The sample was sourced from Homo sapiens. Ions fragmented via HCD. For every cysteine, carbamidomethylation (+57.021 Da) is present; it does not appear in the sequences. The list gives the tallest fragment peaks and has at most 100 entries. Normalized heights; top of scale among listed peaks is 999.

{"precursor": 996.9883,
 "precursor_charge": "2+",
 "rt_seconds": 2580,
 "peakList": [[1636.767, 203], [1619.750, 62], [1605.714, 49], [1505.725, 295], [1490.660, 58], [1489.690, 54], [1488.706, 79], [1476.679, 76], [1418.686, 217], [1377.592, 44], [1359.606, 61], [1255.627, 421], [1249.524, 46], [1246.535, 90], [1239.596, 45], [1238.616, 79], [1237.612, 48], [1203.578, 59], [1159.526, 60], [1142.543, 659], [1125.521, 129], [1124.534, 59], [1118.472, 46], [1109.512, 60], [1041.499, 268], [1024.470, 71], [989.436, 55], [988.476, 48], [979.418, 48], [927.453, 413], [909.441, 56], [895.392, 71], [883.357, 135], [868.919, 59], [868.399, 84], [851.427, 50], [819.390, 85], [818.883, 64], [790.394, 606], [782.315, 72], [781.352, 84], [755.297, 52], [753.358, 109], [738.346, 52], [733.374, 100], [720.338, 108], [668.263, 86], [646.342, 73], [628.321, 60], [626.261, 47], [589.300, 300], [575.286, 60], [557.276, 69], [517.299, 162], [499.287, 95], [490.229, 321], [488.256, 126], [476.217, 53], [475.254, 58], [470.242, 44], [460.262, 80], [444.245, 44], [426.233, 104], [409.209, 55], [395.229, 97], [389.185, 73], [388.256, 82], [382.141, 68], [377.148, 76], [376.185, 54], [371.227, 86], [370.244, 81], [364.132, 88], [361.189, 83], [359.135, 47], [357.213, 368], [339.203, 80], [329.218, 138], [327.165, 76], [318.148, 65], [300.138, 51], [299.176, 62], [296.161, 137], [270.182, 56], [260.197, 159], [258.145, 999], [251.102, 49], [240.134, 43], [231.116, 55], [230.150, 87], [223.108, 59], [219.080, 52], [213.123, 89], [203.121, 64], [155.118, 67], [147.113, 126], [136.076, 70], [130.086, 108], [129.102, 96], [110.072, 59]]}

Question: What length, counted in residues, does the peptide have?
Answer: Residue count: 18.

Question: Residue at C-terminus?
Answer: Lysine, written K.

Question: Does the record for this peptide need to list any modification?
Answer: No modifications to list.

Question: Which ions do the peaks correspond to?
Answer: y1 +K (147.113) | y2 +I (260.197) | y3 +Q (388.256) | y4 +E (517.299) | y5 +E (646.342) | y6 +S (733.374) | y7 +G (790.394) | y8 +H (927.453) | y9 +N (1041.499) | y10 +T (1142.543) | y11 +I (1255.627) | y11^2+ (628.321) | y12 +Y (1418.686) | y13 +S (1505.725) | y13^2+ (753.358) | y14 +M (1636.767) | y14^2+ (818.883) | b3 +SGI (258.145) | b4 +V (357.213) | b5 +M (488.256) | b6 +S (575.286) | b7 +Y (738.346) | b8 +I (851.427) | b11 +TNH (1203.578) | b14 +GSE (1476.679) | b15 +E (1605.714) | y1-18 (129.102) | y1-17 (130.086) | y3-18 (370.244) | y3-17 (371.227) | y4-18 (499.287) | y8-18 (909.441) | y9-17 (1024.470) | y10-18 (1124.534) | y10-17 (1125.521) | y11-18 (1237.612) | y11-17 (1238.616) | y13-17 (1488.706) | y14-17 (1619.750) | b3-18 (240.134) | b4-18 (339.203) | b5-18 (470.242) | b6-18 (557.276) | b7-18 (720.338) | a3 (230.150) | a4 (329.218) | a5 (460.262) | precursor-17^2+ (988.476) | int. VM-28 (203.121) | int. MS (219.080) | int. SY-28 (223.108) | int. VM (231.116) | int. SY (251.102) | int. GIV (270.182) | int. VMS-18 (300.138) | int. VMS (318.148) | int. MSY-18 (364.132) | int. MSY (382.141) | H immonium (110.072) | Y immonium (136.076) | y14^2+ iso1 (819.390)

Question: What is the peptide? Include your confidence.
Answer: SGIVMSYITNHGSEEQIK (very strong, 99%)

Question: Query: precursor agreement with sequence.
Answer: Referenced to the computed m/z of 996.9884, the error is -0.1 ppm.

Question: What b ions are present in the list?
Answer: b3, b4, b5, b6, b7, b8, b11, b14 and b15.

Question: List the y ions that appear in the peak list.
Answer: y1, y2, y3, y4, y5, y6, y7, y8, y9, y10, y11, y12, y13 and y14.